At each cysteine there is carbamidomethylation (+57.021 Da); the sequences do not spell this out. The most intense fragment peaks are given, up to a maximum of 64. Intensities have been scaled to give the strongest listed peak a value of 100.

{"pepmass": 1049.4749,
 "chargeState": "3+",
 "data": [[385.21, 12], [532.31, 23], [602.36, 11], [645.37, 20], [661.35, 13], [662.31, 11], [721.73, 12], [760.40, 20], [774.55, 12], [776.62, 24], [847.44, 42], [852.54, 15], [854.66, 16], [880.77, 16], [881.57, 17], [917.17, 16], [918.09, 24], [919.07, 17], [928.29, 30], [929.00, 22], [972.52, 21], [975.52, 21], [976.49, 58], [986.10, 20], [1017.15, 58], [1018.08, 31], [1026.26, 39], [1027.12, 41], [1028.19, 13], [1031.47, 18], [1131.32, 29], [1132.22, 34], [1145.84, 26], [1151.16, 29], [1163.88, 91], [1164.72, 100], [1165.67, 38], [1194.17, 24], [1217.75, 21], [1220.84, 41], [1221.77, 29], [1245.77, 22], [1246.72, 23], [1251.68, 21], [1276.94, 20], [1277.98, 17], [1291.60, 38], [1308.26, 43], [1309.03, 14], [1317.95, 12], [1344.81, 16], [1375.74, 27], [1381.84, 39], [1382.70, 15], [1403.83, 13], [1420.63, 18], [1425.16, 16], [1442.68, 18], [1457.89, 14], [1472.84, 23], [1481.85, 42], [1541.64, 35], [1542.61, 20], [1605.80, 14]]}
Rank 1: ALVLDCHYPEDEVGQEDEAESDIFSIR[+10.0083]
Confidence: almost certain
Modified residues: a heavy SILAC label on R27 | Elemental formula: C128[13C]6H202N30[15N]4O51S | Monoisotopic mass: 3145.4062 Da | Intensity explained: 41% | Protein match: Complement component 1 Q subcomponent-binding protein, mitochondrial (C1QBP, Q07021) | Precursor neutral mass: 3145.403 Da | Order taken from the database: L2-L4, C6-Y8, P9-E12, G14-Q15, E18-A19, I26-R27
Identified fragments: 976.49 y(8), 1308.26 b(23)²⁺, 847.44 y(7), 1481.85 y(25)²⁺ or b(26)²⁺, 1026.26 y(26)³⁺, 1381.84 b(24)²⁺, 1291.60 y(11), 1541.64 b(13), 928.29 b(16)²⁺, 1375.74 y(23)²⁺, 1194.17 b(21)²⁺, 532.31 y(4), 1472.84 b(26)-H2O²⁺ or y(25)-H2O²⁺, 1251.68 b(22)²⁺, 972.52 b(8), 986.10 b(17)²⁺, 760.40 y(6), 645.37 y(5), 1542.61 b(13) iso1, 1420.63 y(12), 1442.68 b(12), 1425.16 b(25)²⁺, 1605.80 y(14), 1317.95 y(22)²⁺, 385.21 y(3), 721.73 b(12)²⁺

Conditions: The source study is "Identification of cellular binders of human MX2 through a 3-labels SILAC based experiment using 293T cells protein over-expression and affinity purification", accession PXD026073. The sample derives from Homo sapiens. Experimental condition: strain: 293T; material: cell lysate; extract: streptavidin affinity purification. Enzymatic digestion was performed using trypsin. These spectra were measured on LTQ Orbitrap Velos. MS2 resolution: low (0.5 m/z tolerance).